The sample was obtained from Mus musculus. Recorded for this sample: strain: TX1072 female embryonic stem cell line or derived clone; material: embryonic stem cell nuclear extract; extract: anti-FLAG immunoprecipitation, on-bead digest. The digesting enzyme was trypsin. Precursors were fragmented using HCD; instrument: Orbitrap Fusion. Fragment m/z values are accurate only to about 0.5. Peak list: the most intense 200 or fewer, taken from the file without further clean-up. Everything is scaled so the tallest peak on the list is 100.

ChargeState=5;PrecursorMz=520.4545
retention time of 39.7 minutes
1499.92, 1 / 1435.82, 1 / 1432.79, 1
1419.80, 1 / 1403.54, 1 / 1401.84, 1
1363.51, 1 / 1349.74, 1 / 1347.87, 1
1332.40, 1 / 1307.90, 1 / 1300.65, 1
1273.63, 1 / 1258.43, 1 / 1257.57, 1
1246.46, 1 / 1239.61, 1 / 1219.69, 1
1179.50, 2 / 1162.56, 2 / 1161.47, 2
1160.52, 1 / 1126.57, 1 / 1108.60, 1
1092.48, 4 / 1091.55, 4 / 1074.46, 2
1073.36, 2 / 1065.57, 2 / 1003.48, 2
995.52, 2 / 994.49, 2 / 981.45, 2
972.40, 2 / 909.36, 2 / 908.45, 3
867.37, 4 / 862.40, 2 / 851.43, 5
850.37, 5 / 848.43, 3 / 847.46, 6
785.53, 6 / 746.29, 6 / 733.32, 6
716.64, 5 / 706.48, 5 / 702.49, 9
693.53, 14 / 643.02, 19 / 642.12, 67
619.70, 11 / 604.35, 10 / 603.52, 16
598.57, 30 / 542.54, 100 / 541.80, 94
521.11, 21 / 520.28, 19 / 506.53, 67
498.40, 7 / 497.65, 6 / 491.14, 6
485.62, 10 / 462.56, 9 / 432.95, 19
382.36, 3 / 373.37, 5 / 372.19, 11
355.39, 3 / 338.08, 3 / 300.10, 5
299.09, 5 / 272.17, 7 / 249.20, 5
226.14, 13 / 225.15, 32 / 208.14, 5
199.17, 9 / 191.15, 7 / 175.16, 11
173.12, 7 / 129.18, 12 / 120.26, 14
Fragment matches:
F immonium	120.26
y(1)	175.16
b(2)	225.15
b(3)	372.19
y(6)^2	382.36
y(7)^2	432.95
b(13)^3 or y(8)^2	506.53
y(9)^2	541.80
y(10)^2	598.57
y(11)^2	642.12
b(12)-18^2	693.53
b(12)^2	702.49
b(6)	733.32
b(14)-18^2	785.53
y(7)-17	847.46
y(7)-17+i	848.43
y(8)-17	994.49
y(8)-17+i	995.52
y(9)-17	1065.57
b(9)-17	1074.46
b(9)	1091.55
Leading candidate: SHFECEKETPQSLAFTRGEVFR
Est. probability: 99%
Alternatives: none
Modifications: none
Monoisotopic mass: 2597.2333 Da
Mass error: +1.1 ppm
Intensity explained: 51%
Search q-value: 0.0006
Protein: Tight junction protein 2 (Tjp2, Q9Z0U1)
Position in protein: 591-612
Protein's organism: Mus musculus
Measured neutral mass: 2597.236 Da
Residues the ladder does not order: S1-H2, E4-E6, K7-T9, P10-Q11, A14-F15, R17-F21